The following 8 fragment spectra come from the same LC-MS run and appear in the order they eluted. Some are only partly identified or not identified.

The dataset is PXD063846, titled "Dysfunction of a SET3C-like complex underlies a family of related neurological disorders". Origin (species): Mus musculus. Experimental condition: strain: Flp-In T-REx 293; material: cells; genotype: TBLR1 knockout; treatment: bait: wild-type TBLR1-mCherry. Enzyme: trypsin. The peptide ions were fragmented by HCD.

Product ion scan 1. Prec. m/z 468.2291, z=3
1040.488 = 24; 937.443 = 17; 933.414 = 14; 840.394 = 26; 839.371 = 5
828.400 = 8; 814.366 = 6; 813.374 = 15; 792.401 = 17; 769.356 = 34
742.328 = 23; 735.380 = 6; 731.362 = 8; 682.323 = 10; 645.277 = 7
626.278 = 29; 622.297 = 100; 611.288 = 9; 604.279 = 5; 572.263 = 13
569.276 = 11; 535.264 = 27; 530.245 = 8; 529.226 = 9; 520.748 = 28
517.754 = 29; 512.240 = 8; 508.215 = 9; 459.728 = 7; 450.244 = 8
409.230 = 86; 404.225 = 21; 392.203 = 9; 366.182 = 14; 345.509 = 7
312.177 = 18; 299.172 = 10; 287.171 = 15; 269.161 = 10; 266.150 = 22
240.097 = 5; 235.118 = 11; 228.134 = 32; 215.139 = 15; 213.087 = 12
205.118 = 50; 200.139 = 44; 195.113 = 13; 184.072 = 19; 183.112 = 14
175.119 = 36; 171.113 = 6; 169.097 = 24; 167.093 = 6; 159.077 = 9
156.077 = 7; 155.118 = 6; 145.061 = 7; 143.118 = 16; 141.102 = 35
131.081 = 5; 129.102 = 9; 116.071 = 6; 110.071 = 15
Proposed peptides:
1. LEQVSDSH(+57.02)FQR, 40%
Labelled peaks:
1040.488 = 24 [unknown]; 937.443 = 17 [unknown]; 933.414 = 14 [y7]; 840.394 = 26 [unknown]; 839.371 = 5 [unknown]
828.400 = 8 [unknown]; 814.366 = 6 [unknown]; 813.374 = 15 [unknown]; 792.401 = 17 [unknown]; 769.356 = 34 [unknown]
742.328 = 23 [b7-NH3]; 735.380 = 6 [unknown]; 731.362 = 8 [y5]; 682.323 = 10 [unknown]; 645.277 = 7 [unknown]
626.278 = 29 [unknown]; 622.297 = 100 [unknown]; 611.288 = 9 [unknown]; 604.279 = 5 [unknown]; 572.263 = 13 [y9-NH3(2+)]
569.276 = 11 [unknown]; 535.264 = 27 [unknown]; 530.245 = 8 [unknown]; 529.226 = 9 [unknown]; 520.748 = 28 [unknown]
517.754 = 29 [unknown]; 512.240 = 8 [unknown]; 508.215 = 9 [unknown]; 459.728 = 7 [unknown]; 450.244 = 8 [y3]
409.230 = 86 [unknown]; 404.225 = 21 [unknown]; 392.203 = 9 [unknown]; 366.182 = 14 [y5(2+)]; 345.509 = 7 [unknown]
312.177 = 18 [unknown]; 299.172 = 10 [unknown]; 287.171 = 15 [unknown]; 269.161 = 10 [unknown]; 266.150 = 22 [unknown]
240.097 = 5 [unknown]; 235.118 = 11 [unknown]; 228.134 = 32 [unknown]; 215.139 = 15 [a2]; 213.087 = 12 [unknown]
205.118 = 50 [unknown]; 200.139 = 44 [unknown]; 195.113 = 13 [unknown]; 184.072 = 19 [unknown]; 183.112 = 14 [unknown]
175.119 = 36 [y1]; 171.113 = 6 [unknown]; 169.097 = 24 [unknown]; 167.093 = 6 [unknown]; 159.077 = 9 [unknown]
156.077 = 7 [unknown]; 155.118 = 6 [unknown]; 145.061 = 7 [unknown]; 143.118 = 16 [unknown]; 141.102 = 35 [unknown]
131.081 = 5 [unknown]; 129.102 = 9 [unknown]; 116.071 = 6 [unknown]; 110.071 = 15 [immonium H]

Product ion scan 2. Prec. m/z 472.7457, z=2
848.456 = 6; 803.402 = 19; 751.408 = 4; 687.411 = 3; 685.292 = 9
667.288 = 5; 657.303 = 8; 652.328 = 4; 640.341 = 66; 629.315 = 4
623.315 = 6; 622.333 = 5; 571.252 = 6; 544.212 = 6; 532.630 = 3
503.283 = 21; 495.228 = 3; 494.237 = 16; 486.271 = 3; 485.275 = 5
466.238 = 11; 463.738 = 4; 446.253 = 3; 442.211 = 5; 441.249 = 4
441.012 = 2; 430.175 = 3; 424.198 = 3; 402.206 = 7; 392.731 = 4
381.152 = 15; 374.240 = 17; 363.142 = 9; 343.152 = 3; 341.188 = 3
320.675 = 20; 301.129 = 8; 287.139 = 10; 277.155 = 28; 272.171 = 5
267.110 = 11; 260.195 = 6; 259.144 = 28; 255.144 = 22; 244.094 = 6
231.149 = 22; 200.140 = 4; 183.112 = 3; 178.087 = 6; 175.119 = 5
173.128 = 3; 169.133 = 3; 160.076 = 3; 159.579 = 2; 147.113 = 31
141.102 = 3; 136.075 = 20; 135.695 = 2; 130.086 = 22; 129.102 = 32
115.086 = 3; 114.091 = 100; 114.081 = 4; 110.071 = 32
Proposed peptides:
1. (+42.01)-VYHENIK, 85%
Labelled peaks:
848.456 = 6 [unknown]; 803.402 = 19 [y6]; 751.408 = 4 [unknown]; 687.411 = 3 [unknown]; 685.292 = 9 [b5]
667.288 = 5 [b5-H2O]; 657.303 = 8 [a5]; 652.328 = 4 [unknown]; 640.341 = 66 [y5]; 629.315 = 4 [unknown]
623.315 = 6 [y5-NH3]; 622.333 = 5 [y5-H2O]; 571.252 = 6 [b4]; 544.212 = 6 [YHEN internal]; 532.630 = 3 [unknown]
503.283 = 21 [y4]; 495.228 = 3 [unknown]; 494.237 = 16 [HENI internal]; 486.271 = 3 [unknown]; 485.275 = 5 [y4-H2O]
466.238 = 11 [unknown]; 463.738 = 4 [prec-H2O(2+)]; 446.253 = 3 [unknown]; 442.211 = 5 [b3]; 441.249 = 4 [unknown]
441.012 = 2 [unknown]; 430.175 = 3 [YHE internal]; 424.198 = 3 [b3-H2O]; 402.206 = 7 [y6(2+)]; 392.731 = 4 [unknown]
381.152 = 15 [HEN internal]; 374.240 = 17 [y3]; 363.142 = 9 [HEN-H2O internal]; 343.152 = 3 [b5(2+)]; 341.188 = 3 [unknown]
320.675 = 20 [y5(2+)]; 301.129 = 8 [YH internal]; 287.139 = 10 [b2-H2O]; 277.155 = 28 [a2]; 272.171 = 5 [unknown]
267.110 = 11 [HE internal]; 260.195 = 6 [y2]; 259.144 = 28 [unknown]; 255.144 = 22 [unknown]; 244.094 = 6 [EN internal]
231.149 = 22 [unknown]; 200.140 = 4 [unknown]; 183.112 = 3 [unknown]; 178.087 = 6 [unknown]; 175.119 = 5 [unknown]
173.128 = 3 [unknown]; 169.133 = 3 [unknown]; 160.076 = 3 [unknown]; 159.579 = 2 [unknown]; 147.113 = 31 [y1]
141.102 = 3 [unknown]; 136.075 = 20 [immonium Y]; 135.695 = 2 [unknown]; 130.086 = 22 [y1-NH3]; 129.102 = 32 [y1-H2O]
115.086 = 3 [unknown]; 114.091 = 100 [a1]; 114.081 = 4 [unknown]; 110.071 = 32 [immonium H]

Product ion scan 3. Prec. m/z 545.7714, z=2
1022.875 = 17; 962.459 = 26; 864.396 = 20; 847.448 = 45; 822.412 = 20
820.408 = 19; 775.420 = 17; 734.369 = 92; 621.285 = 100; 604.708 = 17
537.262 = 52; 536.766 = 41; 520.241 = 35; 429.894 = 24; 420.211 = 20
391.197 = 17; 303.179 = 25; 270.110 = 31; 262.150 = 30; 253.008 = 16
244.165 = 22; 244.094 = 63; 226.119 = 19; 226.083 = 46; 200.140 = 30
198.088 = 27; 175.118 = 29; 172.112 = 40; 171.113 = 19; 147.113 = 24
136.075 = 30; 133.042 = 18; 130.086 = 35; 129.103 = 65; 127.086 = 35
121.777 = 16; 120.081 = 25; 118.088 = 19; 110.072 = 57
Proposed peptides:
1. QDILTQ(+0.98)ESR, 99%
Labelled peaks:
1022.875 = 17 [unknown]; 962.459 = 26 [unknown]; 864.396 = 20 [unknown]; 847.448 = 45 [y7]; 822.412 = 20 [unknown]
820.408 = 19 [unknown]; 775.420 = 17 [unknown]; 734.369 = 92 [y6]; 621.285 = 100 [y5]; 604.708 = 17 [unknown]
537.262 = 52 [prec-NH3(2+)]; 536.766 = 41 [prec-H2O(2+)]; 520.241 = 35 [y4]; 429.894 = 24 [unknown]; 420.211 = 20 [unknown]
391.197 = 17 [y3]; 303.179 = 25 [unknown]; 270.110 = 31 [unknown]; 262.150 = 30 [y2]; 253.008 = 16 [unknown]
244.165 = 22 [unknown]; 244.094 = 63 [b2]; 226.119 = 19 [unknown]; 226.083 = 46 [b2-H2O]; 200.140 = 30 [unknown]
198.088 = 27 [unknown]; 175.118 = 29 [y1]; 172.112 = 40 [unknown]; 171.113 = 19 [unknown]; 147.113 = 24 [unknown]
136.075 = 30 [unknown]; 133.042 = 18 [unknown]; 130.086 = 35 [unknown]; 129.103 = 65 [unknown]; 127.086 = 35 [unknown]
121.777 = 16 [unknown]; 120.081 = 25 [unknown]; 118.088 = 19 [unknown]; 110.072 = 57 [unknown]

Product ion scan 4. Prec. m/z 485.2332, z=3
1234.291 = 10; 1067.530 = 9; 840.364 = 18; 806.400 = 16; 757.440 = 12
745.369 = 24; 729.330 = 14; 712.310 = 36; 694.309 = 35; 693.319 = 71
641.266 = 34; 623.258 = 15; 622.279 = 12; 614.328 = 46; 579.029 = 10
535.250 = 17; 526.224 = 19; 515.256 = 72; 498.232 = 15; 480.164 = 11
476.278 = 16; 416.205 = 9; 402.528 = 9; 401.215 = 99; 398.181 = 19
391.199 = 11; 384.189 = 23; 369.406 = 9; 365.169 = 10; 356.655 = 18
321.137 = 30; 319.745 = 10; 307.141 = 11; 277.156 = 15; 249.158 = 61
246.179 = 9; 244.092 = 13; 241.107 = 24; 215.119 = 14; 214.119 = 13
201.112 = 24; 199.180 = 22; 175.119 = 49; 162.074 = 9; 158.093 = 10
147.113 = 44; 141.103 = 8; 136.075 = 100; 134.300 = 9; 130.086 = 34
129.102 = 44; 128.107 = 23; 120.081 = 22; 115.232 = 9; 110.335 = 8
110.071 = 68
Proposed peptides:
1. (+42.01)-AFHNEAQVNPER, 85%
Labelled peaks:
1234.291 = 10 [unknown]; 1067.530 = 9 [unknown]; 840.364 = 18 [b7]; 806.400 = 16 [unknown]; 757.440 = 12 [unknown]
745.369 = 24 [unknown]; 729.330 = 14 [unknown]; 712.310 = 36 [b6]; 694.309 = 35 [unknown]; 693.319 = 71 [unknown]
641.266 = 34 [b5]; 623.258 = 15 [b5-H2O]; 622.279 = 12 [unknown]; 614.328 = 46 [y5]; 579.029 = 10 [unknown]
535.250 = 17 [unknown]; 526.224 = 19 [unknown]; 515.256 = 72 [y4]; 498.232 = 15 [y4-NH3]; 480.164 = 11 [unknown]
476.278 = 16 [unknown]; 416.205 = 9 [unknown]; 402.528 = 9 [unknown]; 401.215 = 99 [y3]; 398.181 = 19 [b3]
391.199 = 11 [unknown]; 384.189 = 23 [y3-NH3]; 369.406 = 9 [unknown]; 365.169 = 10 [unknown]; 356.655 = 18 [b6(2+)]
321.137 = 30 [b5(2+)]; 319.745 = 10 [unknown]; 307.141 = 11 [unknown]; 277.156 = 15 [unknown]; 249.158 = 61 [unknown]
246.179 = 9 [unknown]; 244.092 = 13 [NE internal]; 241.107 = 24 [unknown]; 215.119 = 14 [unknown]; 214.119 = 13 [VN internal]
201.112 = 24 [y3(2+)]; 199.180 = 22 [unknown]; 175.119 = 49 [y1]; 162.074 = 9 [unknown]; 158.093 = 10 [y1-NH3]
147.113 = 44 [unknown]; 141.103 = 8 [unknown]; 136.075 = 100 [unknown]; 134.300 = 9 [unknown]; 130.086 = 34 [unknown]
129.102 = 44 [unknown]; 128.107 = 23 [unknown]; 120.081 = 22 [immonium F]; 115.232 = 9 [unknown]; 110.335 = 8 [unknown]
110.071 = 68 [immonium H]

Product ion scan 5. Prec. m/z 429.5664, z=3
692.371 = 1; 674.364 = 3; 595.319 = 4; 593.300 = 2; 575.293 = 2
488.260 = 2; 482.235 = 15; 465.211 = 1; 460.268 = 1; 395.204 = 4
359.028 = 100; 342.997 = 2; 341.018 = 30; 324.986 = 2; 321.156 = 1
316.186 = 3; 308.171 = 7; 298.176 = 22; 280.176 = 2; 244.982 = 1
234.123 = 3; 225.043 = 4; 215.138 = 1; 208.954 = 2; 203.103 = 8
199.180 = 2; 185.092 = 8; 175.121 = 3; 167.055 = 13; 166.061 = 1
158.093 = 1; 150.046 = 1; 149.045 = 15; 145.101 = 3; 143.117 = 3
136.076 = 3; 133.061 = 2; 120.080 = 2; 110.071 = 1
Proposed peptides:
1. (+57.02)-IHPTSVISGYR, 65%
2. IH(+57.02)PTSVISGYR, 5%
Positional isomers that this scan does not fully resolve.
Labelled peaks (best match):
692.371 = 1 [b6]; 674.364 = 3 [b6-H2O]; 595.319 = 4 [y5]; 593.300 = 2 [b5]; 575.293 = 2 [b5-H2O]
488.260 = 2 [b4-H2O]; 482.235 = 15 [y4]; 465.211 = 1 [y4-NH3]; 460.268 = 1 [unknown]; 395.204 = 4 [y3]
359.028 = 100 [unknown]; 342.997 = 2 [unknown]; 341.018 = 30 [unknown]; 324.986 = 2 [unknown]; 321.156 = 1 [y2-NH3]
316.186 = 3 [unknown]; 308.171 = 7 [b2]; 298.176 = 22 [unknown]; 280.176 = 2 [a2]; 244.982 = 1 [unknown]
234.123 = 3 [unknown]; 225.043 = 4 [unknown]; 215.138 = 1 [unknown]; 208.954 = 2 [unknown]; 203.103 = 8 [unknown]
199.180 = 2 [unknown]; 185.092 = 8 [unknown]; 175.121 = 3 [y1]; 167.055 = 13 [unknown]; 166.061 = 1 [unknown]
158.093 = 1 [y1-NH3]; 150.046 = 1 [unknown]; 149.045 = 15 [unknown]; 145.101 = 3 [unknown]; 143.117 = 3 [a1]
136.076 = 3 [immonium Y]; 133.061 = 2 [unknown]; 120.080 = 2 [unknown]; 110.071 = 1 [immonium H]

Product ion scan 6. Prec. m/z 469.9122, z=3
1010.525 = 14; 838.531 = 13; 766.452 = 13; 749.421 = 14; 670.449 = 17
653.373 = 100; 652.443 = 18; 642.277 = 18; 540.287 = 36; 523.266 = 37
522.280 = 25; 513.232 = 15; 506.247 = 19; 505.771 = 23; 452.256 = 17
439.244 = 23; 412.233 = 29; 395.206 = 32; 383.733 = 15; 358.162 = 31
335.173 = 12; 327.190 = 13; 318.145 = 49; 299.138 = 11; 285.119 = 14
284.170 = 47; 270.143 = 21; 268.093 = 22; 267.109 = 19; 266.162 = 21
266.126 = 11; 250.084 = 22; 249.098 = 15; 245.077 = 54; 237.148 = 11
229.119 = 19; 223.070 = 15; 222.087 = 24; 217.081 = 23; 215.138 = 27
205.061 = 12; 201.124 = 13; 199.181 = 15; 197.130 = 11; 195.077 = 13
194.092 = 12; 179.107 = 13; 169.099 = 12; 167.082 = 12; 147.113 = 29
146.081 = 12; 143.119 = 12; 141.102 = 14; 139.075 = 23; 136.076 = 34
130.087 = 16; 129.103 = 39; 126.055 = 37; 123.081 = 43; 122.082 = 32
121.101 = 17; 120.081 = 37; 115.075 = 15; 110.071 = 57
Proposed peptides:
1. (+42.01)-QNLDEILQQHK, 90%
Labelled peaks:
1010.525 = 14 [y8]; 838.531 = 13 [unknown]; 766.452 = 13 [y6]; 749.421 = 14 [y6-NH3]; 670.449 = 17 [unknown]
653.373 = 100 [y5]; 652.443 = 18 [unknown]; 642.277 = 18 [b5]; 540.287 = 36 [y4]; 523.266 = 37 [y4-NH3]
522.280 = 25 [y4-H2O]; 513.232 = 15 [b4]; 506.247 = 19 [unknown]; 505.771 = 23 [y8(2+)]; 452.256 = 17 [unknown]
439.244 = 23 [y7-H2O(2+)]; 412.233 = 29 [y3]; 395.206 = 32 [y3-NH3]; 383.733 = 15 [y6(2+)]; 358.162 = 31 [LDE internal]
335.173 = 12 [unknown]; 327.190 = 13 [y5(2+)]; 318.145 = 49 [unknown]; 299.138 = 11 [unknown]; 285.119 = 14 [b2]
284.170 = 47 [y2]; 270.143 = 21 [unknown]; 268.093 = 22 [b2-NH3]; 267.109 = 19 [b2-H2O]; 266.162 = 21 [y2-H2O]
266.126 = 11 [unknown]; 250.084 = 22 [unknown]; 249.098 = 15 [unknown]; 245.077 = 54 [unknown]; 237.148 = 11 [unknown]
229.119 = 19 [unknown]; 223.070 = 15 [unknown]; 222.087 = 24 [unknown]; 217.081 = 23 [unknown]; 215.138 = 27 [unknown]
205.061 = 12 [unknown]; 201.124 = 13 [unknown]; 199.181 = 15 [unknown]; 197.130 = 11 [unknown]; 195.077 = 13 [unknown]
194.092 = 12 [unknown]; 179.107 = 13 [unknown]; 169.099 = 12 [unknown]; 167.082 = 12 [unknown]; 147.113 = 29 [y1]
146.081 = 12 [unknown]; 143.119 = 12 [unknown]; 141.102 = 14 [unknown]; 139.075 = 23 [unknown]; 136.076 = 34 [unknown]
130.087 = 16 [y1-NH3]; 129.103 = 39 [y1-H2O]; 126.055 = 37 [unknown]; 123.081 = 43 [unknown]; 122.082 = 32 [unknown]
121.101 = 17 [unknown]; 120.081 = 37 [unknown]; 115.075 = 15 [unknown]; 110.071 = 57 [immonium H]

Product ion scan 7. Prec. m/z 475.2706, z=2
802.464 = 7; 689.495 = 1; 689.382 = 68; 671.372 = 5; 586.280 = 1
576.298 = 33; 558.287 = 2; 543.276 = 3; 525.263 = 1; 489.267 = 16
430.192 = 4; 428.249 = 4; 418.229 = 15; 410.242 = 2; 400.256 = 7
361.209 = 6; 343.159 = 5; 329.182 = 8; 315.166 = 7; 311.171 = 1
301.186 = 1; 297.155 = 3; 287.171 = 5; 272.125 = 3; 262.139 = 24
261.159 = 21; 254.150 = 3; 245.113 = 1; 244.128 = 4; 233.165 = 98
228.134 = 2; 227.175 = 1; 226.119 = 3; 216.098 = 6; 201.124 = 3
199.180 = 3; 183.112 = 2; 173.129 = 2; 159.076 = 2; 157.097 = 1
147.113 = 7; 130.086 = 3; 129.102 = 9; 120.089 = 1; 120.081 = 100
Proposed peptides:
1. FILSAGVDK, 99%
Labelled peaks:
802.464 = 7 [y8]; 689.495 = 1 [unknown]; 689.382 = 68 [y7]; 671.372 = 5 [y7-H2O]; 586.280 = 1 [unknown]
576.298 = 33 [y6]; 558.287 = 2 [y6-H2O]; 543.276 = 3 [unknown]; 525.263 = 1 [unknown]; 489.267 = 16 [y5]
430.192 = 4 [unknown]; 428.249 = 4 [unknown]; 418.229 = 15 [y4]; 410.242 = 2 [unknown]; 400.256 = 7 [unknown]
361.209 = 6 [y3]; 343.159 = 5 [AGVD internal]; 329.182 = 8 [LSAG internal]; 315.166 = 7 [SAGV internal]; 311.171 = 1 [unknown]
301.186 = 1 [unknown]; 297.155 = 3 [unknown]; 287.171 = 5 [unknown]; 272.125 = 3 [GVD internal]; 262.139 = 24 [y2]
261.159 = 21 [b2]; 254.150 = 3 [unknown]; 245.113 = 1 [y2-NH3]; 244.128 = 4 [y2-H2O]; 233.165 = 98 [a2]
228.134 = 2 [AGV internal]; 227.175 = 1 [IL internal]; 226.119 = 3 [unknown]; 216.098 = 6 [SAG internal]; 201.124 = 3 [LS internal]
199.180 = 3 [IL-CO internal]; 183.112 = 2 [LS-H2O internal]; 173.129 = 2 [LS-CO internal]; 159.076 = 2 [SA internal]; 157.097 = 1 [GV internal]
147.113 = 7 [y1]; 130.086 = 3 [y1-NH3]; 129.102 = 9 [y1-H2O]; 120.089 = 1 [unknown]; 120.081 = 100 [immonium F]

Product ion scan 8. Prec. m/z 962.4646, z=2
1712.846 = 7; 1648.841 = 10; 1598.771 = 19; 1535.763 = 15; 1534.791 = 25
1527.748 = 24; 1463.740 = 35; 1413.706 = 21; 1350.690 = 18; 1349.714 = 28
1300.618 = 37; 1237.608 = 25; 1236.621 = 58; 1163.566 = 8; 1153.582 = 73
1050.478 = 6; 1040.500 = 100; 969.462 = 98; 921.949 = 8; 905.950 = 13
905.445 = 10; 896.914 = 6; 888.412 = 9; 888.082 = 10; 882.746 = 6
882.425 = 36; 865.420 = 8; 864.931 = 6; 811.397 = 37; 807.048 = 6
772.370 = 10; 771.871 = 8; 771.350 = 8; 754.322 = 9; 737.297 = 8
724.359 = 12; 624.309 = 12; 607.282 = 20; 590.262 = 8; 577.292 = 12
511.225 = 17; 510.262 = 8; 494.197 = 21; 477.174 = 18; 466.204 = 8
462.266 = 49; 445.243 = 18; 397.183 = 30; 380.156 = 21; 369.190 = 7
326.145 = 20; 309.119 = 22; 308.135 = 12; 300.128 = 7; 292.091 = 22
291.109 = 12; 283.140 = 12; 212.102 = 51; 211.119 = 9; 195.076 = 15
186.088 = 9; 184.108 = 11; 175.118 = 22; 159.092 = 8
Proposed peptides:
1. NPNANLM(+15.99)LASASFDSTVR, 99%
Labelled peaks:
1712.846 = 7 [y16]; 1648.841 = 10 [unknown]; 1598.771 = 19 [y15]; 1535.763 = 15 [unknown]; 1534.791 = 25 [y15-CH4SO]
1527.748 = 24 [y14]; 1463.740 = 35 [y14-CH4SO]; 1413.706 = 21 [y13]; 1350.690 = 18 [unknown]; 1349.714 = 28 [unknown]
1300.618 = 37 [y12]; 1237.608 = 25 [unknown]; 1236.621 = 58 [y12-CH4SO]; 1163.566 = 8 [unknown]; 1153.582 = 73 [y11]
1050.478 = 6 [unknown]; 1040.500 = 100 [y10]; 969.462 = 98 [y9]; 921.949 = 8 [unknown]; 905.950 = 13 [y17(2+) isotope]
905.445 = 10 [y17(2+)]; 896.914 = 6 [unknown]; 888.412 = 9 [unknown]; 888.082 = 10 [unknown]; 882.746 = 6 [unknown]
882.425 = 36 [y8]; 865.420 = 8 [unknown]; 864.931 = 6 [unknown]; 811.397 = 37 [y7]; 807.048 = 6 [unknown]
772.370 = 10 [unknown]; 771.871 = 8 [unknown]; 771.350 = 8 [b7]; 754.322 = 9 [b7-NH3]; 737.297 = 8 [unknown]
724.359 = 12 [y6]; 624.309 = 12 [b6]; 607.282 = 20 [b6-NH3]; 590.262 = 8 [unknown]; 577.292 = 12 [y5]
511.225 = 17 [b5]; 510.262 = 8 [unknown]; 494.197 = 21 [b5-NH3]; 477.174 = 18 [unknown]; 466.204 = 8 [unknown]
462.266 = 49 [y4]; 445.243 = 18 [y4-NH3]; 397.183 = 30 [b4]; 380.156 = 21 [b4-NH3]; 369.190 = 7 [a4]
326.145 = 20 [b3]; 309.119 = 22 [b3-NH3]; 308.135 = 12 [b3-H2O]; 300.128 = 7 [NAN internal]; 292.091 = 22 [unknown]
291.109 = 12 [unknown]; 283.140 = 12 [PNA internal]; 212.102 = 51 [b2]; 211.119 = 9 [unknown]; 195.076 = 15 [b2-NH3]
186.088 = 9 [NA internal]; 184.108 = 11 [a2]; 175.118 = 22 [y1]; 159.092 = 8 [unknown]